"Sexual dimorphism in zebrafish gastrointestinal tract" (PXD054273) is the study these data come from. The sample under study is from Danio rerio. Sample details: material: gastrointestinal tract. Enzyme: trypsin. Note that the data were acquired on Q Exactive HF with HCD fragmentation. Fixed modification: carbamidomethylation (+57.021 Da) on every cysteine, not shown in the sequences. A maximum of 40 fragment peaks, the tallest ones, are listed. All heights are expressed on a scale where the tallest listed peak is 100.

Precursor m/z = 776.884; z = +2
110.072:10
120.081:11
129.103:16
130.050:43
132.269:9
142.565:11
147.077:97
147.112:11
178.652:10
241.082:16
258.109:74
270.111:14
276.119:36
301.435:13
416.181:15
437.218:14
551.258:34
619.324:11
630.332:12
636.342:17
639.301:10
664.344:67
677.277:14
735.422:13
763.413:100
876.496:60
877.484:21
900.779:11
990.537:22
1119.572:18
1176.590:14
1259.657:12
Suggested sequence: LGEHNIVINEGTEQ (high, 99%)
Chemical formula: C65H105N19O25 | Calculated monoisotopic mass: 1551.7529 Da | Share of listed intensity explained: 77% | Backbone bonds with an ion: 10 of 13 | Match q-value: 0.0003 | Precursor neutral mass: 1551.753 Da | Specificity: one end was not made by the enzyme
Marked peaks:
- 147.077: y(1) +Q
- 276.119: y(2) +E
- 677.277: y(6)
- 437.218: b(4)
- 551.258: b(5) +N
- 664.344: b(6) +I
- 763.413: b(7) +V
- 876.496: b(8) +I
- 990.537: b(9) +N
- 1119.572: b(10) +E
- 1176.590: b(11) +G
- 130.050: y(1)-NH3
- 258.109: y(2)-H2O
- 416.181: y(4)-H2O
- 1259.657: b(12)-H2O
- 630.332: b(12)-H2O²⁺
- 110.072: imm. H